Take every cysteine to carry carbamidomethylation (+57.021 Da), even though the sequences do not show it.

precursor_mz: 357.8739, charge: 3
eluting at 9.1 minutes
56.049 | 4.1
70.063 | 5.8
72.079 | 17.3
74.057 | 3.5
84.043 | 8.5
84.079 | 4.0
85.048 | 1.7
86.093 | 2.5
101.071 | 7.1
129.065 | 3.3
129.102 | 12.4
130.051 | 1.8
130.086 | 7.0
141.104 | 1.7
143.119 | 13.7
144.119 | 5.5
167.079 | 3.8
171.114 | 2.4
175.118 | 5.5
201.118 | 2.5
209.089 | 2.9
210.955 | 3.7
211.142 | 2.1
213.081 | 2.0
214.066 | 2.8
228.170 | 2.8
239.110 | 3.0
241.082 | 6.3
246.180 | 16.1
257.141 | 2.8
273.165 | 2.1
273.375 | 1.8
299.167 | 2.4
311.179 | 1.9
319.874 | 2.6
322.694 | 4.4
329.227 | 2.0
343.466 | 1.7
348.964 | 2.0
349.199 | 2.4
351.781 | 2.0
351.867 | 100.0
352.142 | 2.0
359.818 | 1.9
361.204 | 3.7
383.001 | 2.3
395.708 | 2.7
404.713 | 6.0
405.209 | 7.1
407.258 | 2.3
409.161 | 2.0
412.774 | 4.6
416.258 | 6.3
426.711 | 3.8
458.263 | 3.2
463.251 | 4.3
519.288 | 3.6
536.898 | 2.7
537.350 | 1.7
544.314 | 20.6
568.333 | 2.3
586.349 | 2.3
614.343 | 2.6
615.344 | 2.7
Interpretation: EEVKKPDVK
Reliability: 0.99
Mods: none
Calculated mass: 1070.5972 Da
Mass error: +2.5 ppm
Cleavages seen: 6 of 8
Precursor neutral mass: 1070.600 Da
Order taken from the database: V3-K4
Peak annotations: 351.867: precursor-H2O^3+ | 72.079: imm V | 246.180: y2 | 129.102: y1-H2O | 84.043: imm E-H2O | 405.209: b7-NH3^2+ | 130.086: y1-NH3 | 241.082: b2-H2O | 404.713: b7-H2O^2+ | 70.063: imm P | 463.251: b8^2+ | 84.079: imm K-NH3 | 361.204: y3 | 458.263: y4 | 228.170: y2-H2O | 614.343: b5 | 299.167: b5-NH3^2+ | 568.333: y5-H2O | 586.349: y5 | 407.258: y7^2+

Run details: The sample was prepared from Morus alba. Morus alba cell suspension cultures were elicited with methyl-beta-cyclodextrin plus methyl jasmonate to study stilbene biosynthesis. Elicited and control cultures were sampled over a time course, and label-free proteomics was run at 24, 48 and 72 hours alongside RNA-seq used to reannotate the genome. Experimental condition: material: suspension culture cells; extract: total protein, phenol extraction, tryptic digest. Proteins were cut into peptides with trypsin. For these measurements the instrument was 6550 iFunnel Q-TOF LC/MS and fragmentation was done by CID.